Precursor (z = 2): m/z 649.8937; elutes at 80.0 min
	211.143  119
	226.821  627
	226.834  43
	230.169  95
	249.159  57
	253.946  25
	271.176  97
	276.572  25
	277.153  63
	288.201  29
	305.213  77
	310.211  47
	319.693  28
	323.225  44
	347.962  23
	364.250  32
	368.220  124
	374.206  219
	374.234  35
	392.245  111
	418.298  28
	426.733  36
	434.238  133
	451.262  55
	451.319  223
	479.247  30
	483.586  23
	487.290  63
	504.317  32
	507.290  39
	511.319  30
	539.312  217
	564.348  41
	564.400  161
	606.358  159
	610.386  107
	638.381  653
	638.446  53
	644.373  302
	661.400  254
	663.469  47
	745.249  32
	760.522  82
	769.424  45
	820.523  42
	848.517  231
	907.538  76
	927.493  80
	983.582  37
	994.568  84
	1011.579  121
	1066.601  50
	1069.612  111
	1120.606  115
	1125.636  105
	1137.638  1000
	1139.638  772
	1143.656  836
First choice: [+304.2071]-SFVPLYIR, 0.99
PTMs: a TMTpro tag on the N-terminus
Matched intensity: 35%
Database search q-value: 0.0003
Residues whose order the peaks leave open: I7-R8
Peak identities: 288.201 y2 | 451.262 y3 | 564.348 y4 | 661.400 y5 | 907.538 y7 | 392.245 b1 | 539.312 b2 | 638.381 b3 | 848.517 b5 | 1011.579 b6 | 271.176 y2-NH3 | 434.238 y3-NH3 | 644.373 y5-NH3 | 364.250 a1 | 511.319 a2 | 610.386 a3 | 820.523 a5 | 983.582 a6 | 310.211 int. VPL | 374.206 int. PLY | 487.290 int. PLYI | 305.213 intact tag

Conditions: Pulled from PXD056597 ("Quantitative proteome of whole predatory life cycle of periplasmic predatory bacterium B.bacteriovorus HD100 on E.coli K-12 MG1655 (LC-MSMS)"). The sample under study is from Bdellovibrio bacteriovorus HD100. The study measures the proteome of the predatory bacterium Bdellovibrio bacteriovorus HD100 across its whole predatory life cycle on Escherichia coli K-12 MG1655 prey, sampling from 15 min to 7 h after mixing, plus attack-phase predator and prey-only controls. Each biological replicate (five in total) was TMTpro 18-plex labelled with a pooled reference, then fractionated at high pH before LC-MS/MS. Recorded for this sample: strain: HD100 and K-12 MG1655; material: cell pellet; genotype: wild type; medium: Ca/HEPES buffer. Proteins were subjected to digestion with trypsin. The instrument used was Orbitrap Fusion Lumos.